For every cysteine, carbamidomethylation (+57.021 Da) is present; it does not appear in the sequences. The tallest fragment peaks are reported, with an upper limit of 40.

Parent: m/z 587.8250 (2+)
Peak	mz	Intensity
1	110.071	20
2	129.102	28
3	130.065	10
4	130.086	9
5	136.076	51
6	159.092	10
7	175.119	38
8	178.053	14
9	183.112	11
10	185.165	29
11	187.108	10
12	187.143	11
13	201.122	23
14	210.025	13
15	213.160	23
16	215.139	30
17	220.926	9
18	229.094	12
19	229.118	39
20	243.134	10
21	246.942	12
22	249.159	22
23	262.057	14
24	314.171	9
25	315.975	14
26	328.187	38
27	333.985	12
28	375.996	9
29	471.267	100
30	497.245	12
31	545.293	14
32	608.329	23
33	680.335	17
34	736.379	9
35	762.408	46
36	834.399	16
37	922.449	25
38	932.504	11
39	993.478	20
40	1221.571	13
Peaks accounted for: y7 = 762.408, y1 = 175.119, a2 = 215.139, y9 = 932.504, b2 = 243.134, b3 = 314.171
Call: ELAVSQSTALR (confidence 90%)
Error: +0.1 ppm
Intensity explained: 17%
Backbone bonds with an ion: 4 of 10
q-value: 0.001

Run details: The proteins underwent trypsin digestion. Data acquired on Orbitrap Fusion. Fragments with a clear isotope pattern were recalculated as singly charged ions.